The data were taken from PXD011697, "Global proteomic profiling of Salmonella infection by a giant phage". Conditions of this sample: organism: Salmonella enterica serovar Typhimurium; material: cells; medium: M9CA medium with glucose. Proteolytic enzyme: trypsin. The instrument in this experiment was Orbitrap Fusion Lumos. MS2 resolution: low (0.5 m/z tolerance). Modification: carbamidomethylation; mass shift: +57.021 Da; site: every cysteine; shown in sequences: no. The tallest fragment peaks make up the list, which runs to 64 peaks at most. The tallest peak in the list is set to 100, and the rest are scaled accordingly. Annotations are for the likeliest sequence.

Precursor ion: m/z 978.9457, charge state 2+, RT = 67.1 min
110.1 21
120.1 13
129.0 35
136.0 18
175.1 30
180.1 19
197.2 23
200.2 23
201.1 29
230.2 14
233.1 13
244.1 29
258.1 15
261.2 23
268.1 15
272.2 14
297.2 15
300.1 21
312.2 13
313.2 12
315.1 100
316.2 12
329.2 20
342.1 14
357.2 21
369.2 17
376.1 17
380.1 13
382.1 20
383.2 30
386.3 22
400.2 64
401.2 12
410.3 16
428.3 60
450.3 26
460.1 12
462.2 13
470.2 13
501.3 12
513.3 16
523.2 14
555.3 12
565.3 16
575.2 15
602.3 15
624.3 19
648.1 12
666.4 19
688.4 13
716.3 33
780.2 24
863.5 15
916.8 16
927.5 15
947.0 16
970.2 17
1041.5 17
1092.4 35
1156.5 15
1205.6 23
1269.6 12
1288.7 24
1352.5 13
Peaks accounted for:
b4: 315.1
a5: 400.2
b5: 428.3
b2: 129.0
y1: 175.1
y3: 450.3
y6: 780.2
b3: 200.2
y5: 666.4
p-H2O++: 970.2
y8: 1041.5
b5-H2O: 410.3
a6: 513.3
y4: 565.3
b4-H2O: 297.2
y9: 1156.5
y7: 927.5
b6-H2O: 523.2
b7: 688.4
immonium F: 120.1
y10: 1269.6
Shortlist:
1. AGADIIM(+15.99)LDNFNTDQM(+15.99)R (99%)
Chemical formula: C80H129N23O30S2; Monoisotopic mass: 1955.8717 Da; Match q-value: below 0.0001; Neutral mass: 1955.877 Da